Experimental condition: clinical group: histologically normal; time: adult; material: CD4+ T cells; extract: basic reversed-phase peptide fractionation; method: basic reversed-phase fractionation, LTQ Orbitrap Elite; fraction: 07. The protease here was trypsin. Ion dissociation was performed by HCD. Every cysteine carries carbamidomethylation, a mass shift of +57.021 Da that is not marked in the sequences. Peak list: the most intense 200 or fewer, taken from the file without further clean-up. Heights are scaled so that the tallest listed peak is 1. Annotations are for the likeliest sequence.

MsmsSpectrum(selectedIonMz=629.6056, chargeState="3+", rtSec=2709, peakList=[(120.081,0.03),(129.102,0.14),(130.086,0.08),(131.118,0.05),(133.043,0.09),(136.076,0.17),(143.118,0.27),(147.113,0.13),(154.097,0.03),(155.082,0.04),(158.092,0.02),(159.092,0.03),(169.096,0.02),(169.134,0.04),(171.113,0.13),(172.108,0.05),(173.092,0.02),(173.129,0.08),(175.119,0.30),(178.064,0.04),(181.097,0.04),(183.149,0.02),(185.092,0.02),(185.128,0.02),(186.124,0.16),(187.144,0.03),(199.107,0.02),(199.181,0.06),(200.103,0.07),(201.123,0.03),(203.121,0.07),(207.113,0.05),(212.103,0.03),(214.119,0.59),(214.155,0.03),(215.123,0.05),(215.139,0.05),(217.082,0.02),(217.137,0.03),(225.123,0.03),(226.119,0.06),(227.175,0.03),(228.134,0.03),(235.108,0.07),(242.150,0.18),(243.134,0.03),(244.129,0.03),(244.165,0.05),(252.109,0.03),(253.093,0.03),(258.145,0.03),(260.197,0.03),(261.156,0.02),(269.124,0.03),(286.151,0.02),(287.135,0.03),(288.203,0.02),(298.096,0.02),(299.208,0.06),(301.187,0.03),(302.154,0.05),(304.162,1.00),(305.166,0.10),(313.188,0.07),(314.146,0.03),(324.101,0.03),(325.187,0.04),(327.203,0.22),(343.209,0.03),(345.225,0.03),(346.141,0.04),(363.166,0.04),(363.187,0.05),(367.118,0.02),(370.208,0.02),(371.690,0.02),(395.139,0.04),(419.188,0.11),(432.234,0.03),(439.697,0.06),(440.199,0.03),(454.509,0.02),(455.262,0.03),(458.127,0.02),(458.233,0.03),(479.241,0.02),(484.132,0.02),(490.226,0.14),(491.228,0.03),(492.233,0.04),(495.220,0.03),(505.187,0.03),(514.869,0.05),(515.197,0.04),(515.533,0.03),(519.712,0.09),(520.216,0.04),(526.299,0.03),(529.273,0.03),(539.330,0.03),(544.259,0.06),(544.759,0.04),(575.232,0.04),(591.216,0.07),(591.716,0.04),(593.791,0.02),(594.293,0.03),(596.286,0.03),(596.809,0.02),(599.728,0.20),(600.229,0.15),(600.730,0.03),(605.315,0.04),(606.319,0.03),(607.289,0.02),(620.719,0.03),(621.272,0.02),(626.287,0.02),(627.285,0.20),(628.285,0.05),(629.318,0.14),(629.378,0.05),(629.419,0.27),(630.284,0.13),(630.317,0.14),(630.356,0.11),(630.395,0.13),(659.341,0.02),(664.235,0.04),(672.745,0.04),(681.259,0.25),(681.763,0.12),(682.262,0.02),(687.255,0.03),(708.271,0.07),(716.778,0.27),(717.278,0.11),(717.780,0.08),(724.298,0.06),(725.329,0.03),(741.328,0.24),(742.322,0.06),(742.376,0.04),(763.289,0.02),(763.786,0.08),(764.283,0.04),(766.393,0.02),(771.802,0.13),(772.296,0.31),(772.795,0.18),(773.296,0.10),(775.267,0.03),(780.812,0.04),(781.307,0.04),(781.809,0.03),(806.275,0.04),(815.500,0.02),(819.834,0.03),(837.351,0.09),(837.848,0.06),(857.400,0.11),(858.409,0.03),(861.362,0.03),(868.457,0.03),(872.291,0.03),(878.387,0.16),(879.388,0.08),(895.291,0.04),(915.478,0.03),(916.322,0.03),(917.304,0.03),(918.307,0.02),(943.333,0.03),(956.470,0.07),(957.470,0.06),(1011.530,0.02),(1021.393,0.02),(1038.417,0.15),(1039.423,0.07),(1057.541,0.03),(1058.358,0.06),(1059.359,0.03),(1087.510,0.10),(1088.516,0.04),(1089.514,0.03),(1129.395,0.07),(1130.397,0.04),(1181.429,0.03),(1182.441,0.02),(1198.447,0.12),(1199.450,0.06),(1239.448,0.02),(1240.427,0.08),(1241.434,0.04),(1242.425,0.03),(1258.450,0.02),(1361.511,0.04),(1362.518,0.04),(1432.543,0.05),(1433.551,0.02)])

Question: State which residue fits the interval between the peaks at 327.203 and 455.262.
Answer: A gap of 128.059 fits glutamine (Q), residue mass 128.059.

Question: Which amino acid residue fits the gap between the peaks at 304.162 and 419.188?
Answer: The observed gap, 115.026, agrees with the residue mass of aspartate (D), 115.027.

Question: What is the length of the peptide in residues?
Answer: The peptide has 15 residues.

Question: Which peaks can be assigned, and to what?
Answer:
imm(C(cam))	133.043
imm(Y)	136.076
y1-NH3	158.092
QA-CO internal	172.108
y1	175.119
a2	186.124
LL-CO internal	199.181
QA internal	200.103
AY-CO internal	207.113
b2	214.119
LQ-CO internal	214.155
b2 M+1	215.123
LL internal	227.175
AY internal	235.108
LQ internal	242.150
HN internal	252.109
y2-H2O	286.151
y2-NH3	287.135
CH internal	298.096
a3	299.208
y2	304.162
y2 M+1	305.166
LQA internal	313.188
y5++	314.146
YC internal	324.101
b3	327.203
QAY internal	363.166
AYC internal	395.139
y3	419.188
y7++	439.697
y7++ M+1	440.199
b4	455.262
CCH internal	458.127
YCC internal	484.132
y4	490.226
y4 M+1	491.228
y8++	519.712
y8++ M+1	520.216
b5	526.299
y9-NH3++	591.216
y9-NH3++ M+1	591.716
y9++	599.728
y9++ M+1	600.229
y9++ M+2	600.730
y5	627.285
y5 M+1	628.285
y10-NH3++	672.745
y10++	681.259
y10++ M+1	681.763
y10++ M+2	682.262
y11-NH3++	708.271
y11++	716.778
y11++ M+1	717.278
y11++ M+2	717.780
y6-NH3	724.298
y6	741.328
y12-H2O++	771.802
y12-NH3++	772.296
y12-NH3++ M+1	772.795
y12-NH3++ M+2	773.296
y12++	780.812
y13++	837.351
y13++ M+1	837.848
y7-NH3	861.362
y7	878.387
y7 M+1	879.388
y8-NH3	1021.393
y8	1038.417
y8 M+1	1039.423
y9-NH3	1181.429
y9-NH3 M+1	1182.441
y9	1198.447
y9 M+1	1199.450
y10	1361.511
y10 M+1	1362.518
y11	1432.543
y11 M+1	1433.551

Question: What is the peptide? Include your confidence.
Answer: [Carbamyl]-GLLQAYCCHNHADER - 99%

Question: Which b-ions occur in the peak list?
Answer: b2, b3, b4 and b5.

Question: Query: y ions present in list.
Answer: y1, y2, y3, y4, y5, y6, y7, y8, y9, y10, y11, y12 and y13.